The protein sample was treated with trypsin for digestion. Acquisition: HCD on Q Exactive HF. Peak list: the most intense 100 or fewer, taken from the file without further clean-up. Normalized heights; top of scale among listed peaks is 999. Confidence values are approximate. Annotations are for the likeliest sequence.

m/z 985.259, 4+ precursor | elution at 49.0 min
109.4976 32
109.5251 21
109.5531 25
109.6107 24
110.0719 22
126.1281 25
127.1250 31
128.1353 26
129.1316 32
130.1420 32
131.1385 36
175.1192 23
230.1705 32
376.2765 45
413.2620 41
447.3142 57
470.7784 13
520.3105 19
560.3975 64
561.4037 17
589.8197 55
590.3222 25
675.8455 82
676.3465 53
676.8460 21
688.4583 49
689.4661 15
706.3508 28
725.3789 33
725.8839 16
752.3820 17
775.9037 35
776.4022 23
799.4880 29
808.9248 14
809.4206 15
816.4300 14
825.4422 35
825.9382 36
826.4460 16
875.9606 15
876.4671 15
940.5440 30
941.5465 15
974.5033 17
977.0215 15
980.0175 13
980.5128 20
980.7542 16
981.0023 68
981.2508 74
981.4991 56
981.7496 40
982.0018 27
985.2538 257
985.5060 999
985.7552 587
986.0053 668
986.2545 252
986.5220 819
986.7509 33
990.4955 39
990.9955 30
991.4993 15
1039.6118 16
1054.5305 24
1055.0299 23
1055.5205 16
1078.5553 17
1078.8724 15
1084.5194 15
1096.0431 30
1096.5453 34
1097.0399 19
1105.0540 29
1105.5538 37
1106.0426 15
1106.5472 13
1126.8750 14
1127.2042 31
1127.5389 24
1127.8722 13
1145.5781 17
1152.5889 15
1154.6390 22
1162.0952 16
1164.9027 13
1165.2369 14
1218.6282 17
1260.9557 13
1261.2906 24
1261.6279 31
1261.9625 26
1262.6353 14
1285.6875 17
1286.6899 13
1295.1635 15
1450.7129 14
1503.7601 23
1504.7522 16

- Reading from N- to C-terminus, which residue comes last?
  Lysine [K].

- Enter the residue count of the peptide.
  The peptide has 30 residues.

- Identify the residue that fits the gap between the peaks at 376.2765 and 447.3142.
  They sit 71.0377 apart, and that matches alanine (A) (residue mass 71.0371).

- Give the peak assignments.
  376.2765  y1 +K(+229.16)
447.3142  y2 +A
560.3975  y3 +I
688.4583  y4 +Q
413.2620  y5^2 +H
940.5440  y6 +D
470.7784  y6^2
1039.6118  y7 +V
520.3105  y7^2
1154.6390  y8 +D
1285.6875  y9 +M
1503.7601  y11 +SM
752.3820  y11^2
808.9248  y12^2 +L
980.0175  y16^2
706.3508  b4
589.8197  b6^2 +K(+229.16)D
675.8455  b8^2 +GD
725.3789  b9^2 +V
775.9037  b10^2 +T
825.4422  b11^2 +V
875.9606  b12^2 +T
990.4955  b14^2 +ND
1054.5305  b16^2 +GA
1105.0540  b17^2 +T
1126.8750  b27^3
1218.6282  b7-17
816.4300  b11-18^2
1096.0431  b17-18^2
1152.5889  b18-18^2
980.7542  precursor-18^4
981.0023  precursor-17^4
985.2538  precursor^4
110.0719  immonium H
230.1705  whole tag
126.1281  tag reporter
127.1250  tag reporter
128.1353  tag reporter
129.1316  tag reporter
130.1420  tag reporter
131.1385  tag reporter
561.4037  y3 M+1
590.3222  b6^2 M+1
676.3465  b8^2 M+1
676.8460  b8^2 M+2
689.4661  y4 M+1
725.8839  b9^2 M+1
776.4022  b10^2 M+1
809.4206  y12^2 M+1
825.9382  b11^2 M+1
826.4460  b11^2 M+2
876.4671  b12^2 M+1
941.5465  y6 M+1
980.5128  y16^2 M+1
981.2508  precursor-17^4 M+1
981.4991  precursor-17^4 M+2
981.7496  precursor-17^4 M+3
985.5060  precursor^4 M+1
985.7552  precursor^4 M+2
986.0053  precursor^4 M+3
990.9955  b14^2 M+1
991.4993  b14^2 M+2
1055.0299  b16^2 M+1
1096.5453  b17-18^2 M+1
1097.0399  b17-18^2 M+2
1105.5538  b17^2 M+1
1127.2042  b27^3 M+1
1127.5389  b27^3 M+2
1127.8722  b27^3 M+3
1286.6899  y9 M+1
1504.7522  y11 M+1

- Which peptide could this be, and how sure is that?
  (+229.16)-MMVDK(+229.16)DGDVTVTNDGATILSMMDVDHQIAK(+229.16)
Confidence: very strong, 99%

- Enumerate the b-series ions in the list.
  b4, b6, b8, b9, b10, b11, b12, b14, b16, b17 and b27.

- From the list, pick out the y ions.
  y1, y2, y3, y4, y5, y6, y7, y8, y9, y11, y12 and y16.